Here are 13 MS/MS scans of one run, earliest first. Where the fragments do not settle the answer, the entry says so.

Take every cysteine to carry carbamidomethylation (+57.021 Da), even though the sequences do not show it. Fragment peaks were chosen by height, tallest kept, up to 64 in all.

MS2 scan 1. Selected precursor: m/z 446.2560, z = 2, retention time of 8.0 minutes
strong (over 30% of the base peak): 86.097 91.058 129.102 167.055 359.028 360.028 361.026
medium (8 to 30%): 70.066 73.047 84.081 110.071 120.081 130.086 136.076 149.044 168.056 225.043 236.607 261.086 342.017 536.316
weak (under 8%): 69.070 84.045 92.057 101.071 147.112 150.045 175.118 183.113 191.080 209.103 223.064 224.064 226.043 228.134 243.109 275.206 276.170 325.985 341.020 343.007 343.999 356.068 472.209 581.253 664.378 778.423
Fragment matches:
- y1 +K, 147.11
- y2 +K, 275.21
- y5 +GGF, 536.32
- y6 +Q, 664.38
- y7 +N, 778.42
- b2 +IN, 228.13
- y1-H2O, 129.10
- y1-NH3, 130.09
- Imm-Q-NH3, 84.05
- Imm-K-NH3, 84.08
- Imm-L/I, 86.10
- Imm-Q, 101.07
- Imm-F, 120.08
Leading candidate: INQGGFKK
Chance of being right: 0.75

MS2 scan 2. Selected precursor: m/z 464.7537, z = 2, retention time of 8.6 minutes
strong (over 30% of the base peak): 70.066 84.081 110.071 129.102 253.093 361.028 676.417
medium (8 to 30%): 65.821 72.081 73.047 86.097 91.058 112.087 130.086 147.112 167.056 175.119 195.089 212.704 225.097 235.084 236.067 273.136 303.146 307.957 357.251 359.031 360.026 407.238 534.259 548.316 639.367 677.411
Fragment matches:
- y1 +K, 147.11
- y3 +PL, 357.25
- y5 +YR, 676.42
- y6^2 +H, 407.24
- b2 +DH, 253.09
- y1-H2O, 129.10
- y1-NH3, 130.09
- b2-H2O, 235.08
- a2, 225.10
- Imm-P, 70.07
- Imm-K-NH3, 84.08
- Imm-L/I, 86.10
- Imm-H, 110.07
- Imm-R-NH3, 112.09
Leading candidate: DHYRPLK
Chance of being right: 0.65

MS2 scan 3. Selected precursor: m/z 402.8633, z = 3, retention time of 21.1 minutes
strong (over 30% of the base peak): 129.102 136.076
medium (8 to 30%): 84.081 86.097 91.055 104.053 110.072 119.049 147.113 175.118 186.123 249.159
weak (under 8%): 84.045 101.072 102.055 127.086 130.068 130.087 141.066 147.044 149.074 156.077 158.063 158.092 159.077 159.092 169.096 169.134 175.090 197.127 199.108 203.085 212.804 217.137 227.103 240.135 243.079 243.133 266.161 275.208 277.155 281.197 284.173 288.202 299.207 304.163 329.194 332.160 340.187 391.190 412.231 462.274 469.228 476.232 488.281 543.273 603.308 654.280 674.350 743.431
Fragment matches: none
Leading candidate: unidentified

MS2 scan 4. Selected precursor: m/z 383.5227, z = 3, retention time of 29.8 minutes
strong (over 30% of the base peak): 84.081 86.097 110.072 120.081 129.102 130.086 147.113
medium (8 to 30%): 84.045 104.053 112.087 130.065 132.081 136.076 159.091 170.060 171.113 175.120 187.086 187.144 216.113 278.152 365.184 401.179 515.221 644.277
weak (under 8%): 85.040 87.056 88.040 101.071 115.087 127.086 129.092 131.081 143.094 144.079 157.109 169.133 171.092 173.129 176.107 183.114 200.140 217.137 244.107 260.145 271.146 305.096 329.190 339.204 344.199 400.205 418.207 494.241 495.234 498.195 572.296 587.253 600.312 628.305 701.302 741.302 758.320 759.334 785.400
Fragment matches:
- y1 +K, 147.11
- y2 +M, 278.15
- b2 +GW, 244.11
- b3 +R, 400.21
- b5 +ED, 644.28
- b6 +N, 758.32
- y1-H2O, 129.10
- y1-NH3, 130.09
- a2, 216.11
- internal RED, 401.18
- internal REDN, 515.22
- internal WRED, 587.25
- Imm-E-H2O, 84.05
- Imm-K-NH3, 84.08
- Imm-L/I, 86.10
- Imm-N, 87.06
- Imm-D, 88.04
- Imm-M, 104.05
- Imm-R-NH3, 112.09
- Imm-W, 159.09
Leading candidate: GWREDNIMK
Chance of being right: 0.90
Error: +1.6 ppm

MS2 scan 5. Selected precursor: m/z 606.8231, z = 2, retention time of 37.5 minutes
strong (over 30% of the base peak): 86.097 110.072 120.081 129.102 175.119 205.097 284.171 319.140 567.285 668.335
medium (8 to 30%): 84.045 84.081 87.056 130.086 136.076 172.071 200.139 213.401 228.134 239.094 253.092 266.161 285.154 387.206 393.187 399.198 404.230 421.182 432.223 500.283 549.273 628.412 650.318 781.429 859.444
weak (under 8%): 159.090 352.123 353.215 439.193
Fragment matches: none
Leading candidate: no confident match

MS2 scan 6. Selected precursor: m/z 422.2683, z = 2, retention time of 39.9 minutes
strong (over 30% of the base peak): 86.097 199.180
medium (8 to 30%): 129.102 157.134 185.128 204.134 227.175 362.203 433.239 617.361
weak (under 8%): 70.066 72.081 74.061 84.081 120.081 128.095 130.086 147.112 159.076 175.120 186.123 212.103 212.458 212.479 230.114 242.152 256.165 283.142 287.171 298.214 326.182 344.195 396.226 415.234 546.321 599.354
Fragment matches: none
Leading candidate: none found

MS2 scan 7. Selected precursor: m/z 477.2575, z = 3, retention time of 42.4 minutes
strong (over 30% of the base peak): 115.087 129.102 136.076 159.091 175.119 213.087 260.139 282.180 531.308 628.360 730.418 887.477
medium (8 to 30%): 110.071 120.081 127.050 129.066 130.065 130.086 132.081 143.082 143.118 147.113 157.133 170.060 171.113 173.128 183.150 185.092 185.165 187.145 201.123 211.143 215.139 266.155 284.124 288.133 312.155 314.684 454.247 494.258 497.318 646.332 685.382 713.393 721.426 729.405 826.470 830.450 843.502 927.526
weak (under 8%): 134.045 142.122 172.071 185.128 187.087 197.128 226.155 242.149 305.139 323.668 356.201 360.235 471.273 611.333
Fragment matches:
- y1 +R, 175.12
- y4 +RAE, 531.31
- y4^2, 266.16
- y5 +D, 646.33
- y5^2, 323.67
- y7 +LA, 830.45
- b2 +QI, 242.15
- b6, 713.39
Leading candidate: QIRSDLADRAER
Chance of being right: 0.45

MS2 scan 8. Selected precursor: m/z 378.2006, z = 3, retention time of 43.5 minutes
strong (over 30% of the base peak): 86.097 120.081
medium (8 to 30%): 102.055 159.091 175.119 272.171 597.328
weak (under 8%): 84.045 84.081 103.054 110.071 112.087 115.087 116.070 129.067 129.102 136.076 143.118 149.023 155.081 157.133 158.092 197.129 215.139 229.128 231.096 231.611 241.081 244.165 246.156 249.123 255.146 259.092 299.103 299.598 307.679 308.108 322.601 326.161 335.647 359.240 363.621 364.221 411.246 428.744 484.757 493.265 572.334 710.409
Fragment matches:
- y1 +R, 175.12
- y2 +P, 272.17
- y4^2 +WR, 307.68
- y5^2 +I, 364.22
- y6^2 +E, 428.74
- y7^2 +E, 493.27
- y1-NH3, 158.09
- y2-NH3, 255.15
- y3-NH3, 411.25
- y4-NH3, 597.33
- y5-NH3, 710.41
- a2, 249.12
- internal EE-CO, 231.10
- internal EE-H2O, 241.08
- internal EE, 259.09
- Imm-E-H2O, 84.05
- Imm-L/I, 86.10
- Imm-E, 102.06
- Imm-R-NH3, 112.09
- Imm-F, 120.08
- Imm-W, 159.09
Leading candidate: FEEIWRPR
Chance of being right: 0.95
Error: -2.3 ppm

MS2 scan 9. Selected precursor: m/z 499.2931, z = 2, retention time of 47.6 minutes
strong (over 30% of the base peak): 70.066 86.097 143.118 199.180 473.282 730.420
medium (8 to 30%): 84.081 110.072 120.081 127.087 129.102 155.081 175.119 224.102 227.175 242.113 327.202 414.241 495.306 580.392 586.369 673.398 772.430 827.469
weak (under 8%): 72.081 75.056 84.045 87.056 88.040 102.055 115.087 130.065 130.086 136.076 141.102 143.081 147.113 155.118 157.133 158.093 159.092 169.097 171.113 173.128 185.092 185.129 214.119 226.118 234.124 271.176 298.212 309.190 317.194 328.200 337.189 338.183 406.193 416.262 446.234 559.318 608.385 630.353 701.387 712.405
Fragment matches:
- y1 +R, 175.12
- y4 +GAL, 416.26
- y5 +G, 473.28
- y6 +I, 586.37
- y7 +S, 673.40
- y8 +G, 730.42
- y9 +P, 827.47
- y9^2, 414.24
- b2 +GI, 171.11
- y1-NH3, 158.09
- y2-NH3, 271.18
- y7-H2O^2, 328.20
- y8-H2O, 712.41
- a2, 143.12
- internal PG-CO, 127.09
- internal PG, 155.08
- internal AL-CO, 157.13
- internal AL, 185.13
- internal PGS-H2O, 224.10
- internal PGS, 242.11
- Imm-P, 70.07
- Imm-L/I, 86.10
Leading candidate: GIPGSIGGALR
Chance of being right: 0.99
Error: +0.0 ppm

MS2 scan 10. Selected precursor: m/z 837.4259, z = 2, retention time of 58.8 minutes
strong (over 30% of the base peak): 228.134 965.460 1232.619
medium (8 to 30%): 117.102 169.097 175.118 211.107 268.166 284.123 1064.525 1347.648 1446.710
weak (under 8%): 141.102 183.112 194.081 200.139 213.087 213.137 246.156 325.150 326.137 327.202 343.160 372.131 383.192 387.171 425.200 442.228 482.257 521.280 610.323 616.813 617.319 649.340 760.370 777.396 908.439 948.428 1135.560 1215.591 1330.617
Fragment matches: none
Leading candidate: none found

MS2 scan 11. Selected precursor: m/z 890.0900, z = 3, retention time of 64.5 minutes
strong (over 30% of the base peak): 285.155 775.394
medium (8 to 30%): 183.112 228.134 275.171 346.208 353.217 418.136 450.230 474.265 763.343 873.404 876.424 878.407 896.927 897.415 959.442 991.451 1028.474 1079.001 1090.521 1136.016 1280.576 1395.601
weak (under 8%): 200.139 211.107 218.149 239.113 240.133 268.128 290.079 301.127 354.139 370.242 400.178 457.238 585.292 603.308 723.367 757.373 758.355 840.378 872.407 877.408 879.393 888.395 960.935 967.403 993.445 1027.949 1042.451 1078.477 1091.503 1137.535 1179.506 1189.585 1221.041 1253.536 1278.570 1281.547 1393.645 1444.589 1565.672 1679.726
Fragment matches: none
Leading candidate: unknown

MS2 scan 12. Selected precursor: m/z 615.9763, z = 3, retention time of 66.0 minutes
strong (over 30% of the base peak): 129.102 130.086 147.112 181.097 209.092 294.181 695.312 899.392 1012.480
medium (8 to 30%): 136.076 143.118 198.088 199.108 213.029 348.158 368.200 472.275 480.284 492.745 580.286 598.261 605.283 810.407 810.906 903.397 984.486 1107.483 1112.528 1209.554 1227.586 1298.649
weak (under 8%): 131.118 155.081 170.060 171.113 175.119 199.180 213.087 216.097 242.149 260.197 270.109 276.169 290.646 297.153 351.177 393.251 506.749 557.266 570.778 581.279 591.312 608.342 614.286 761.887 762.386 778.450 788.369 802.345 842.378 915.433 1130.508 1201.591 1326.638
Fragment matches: none
Leading candidate: no peptide assigned

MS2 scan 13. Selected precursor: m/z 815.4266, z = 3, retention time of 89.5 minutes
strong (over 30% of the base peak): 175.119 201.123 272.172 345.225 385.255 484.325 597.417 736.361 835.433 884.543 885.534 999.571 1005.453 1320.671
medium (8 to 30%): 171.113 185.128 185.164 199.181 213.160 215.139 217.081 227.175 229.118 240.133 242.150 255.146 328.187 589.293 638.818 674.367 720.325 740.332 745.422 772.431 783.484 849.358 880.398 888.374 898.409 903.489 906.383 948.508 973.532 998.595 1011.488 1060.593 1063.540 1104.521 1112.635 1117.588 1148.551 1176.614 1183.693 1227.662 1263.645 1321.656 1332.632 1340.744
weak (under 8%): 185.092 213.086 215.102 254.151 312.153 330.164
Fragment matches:
- y1 +R, 175.12
- y5, 589.29
- y6 +F, 736.36
- y7 +V, 835.43
- y8 +I, 948.51
- y9 +D, 1063.54
- y10 +L, 1176.61
- y11 +S, 1263.65
- y12 +G, 1320.67
- b7, 740.33
- b9 +SA, 898.41
- b10 +I, 1011.49
- b9-H2O, 880.40
- internal DIV, 328.19
Leading candidate: GHM(+15.99)LADVSAILGSLDIVFGEIDR
Chance of being right: 0.45
Other contenders: GHM(+15.99)LADVSAIIGSLDIVFGEIDR (0.45)
Leucine and isoleucine cannot be told apart here.

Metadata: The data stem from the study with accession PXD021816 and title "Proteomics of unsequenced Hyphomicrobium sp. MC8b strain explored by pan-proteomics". Sample source (organism): Hyphomicrobium sp. MC8b. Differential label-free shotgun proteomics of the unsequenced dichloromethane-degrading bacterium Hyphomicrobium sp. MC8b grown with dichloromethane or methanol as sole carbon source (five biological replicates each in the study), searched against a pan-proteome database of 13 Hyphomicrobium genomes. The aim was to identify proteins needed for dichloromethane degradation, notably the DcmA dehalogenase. Proteins were proteolysed with trypsin. The mass spectrometer was Q Exactive HF.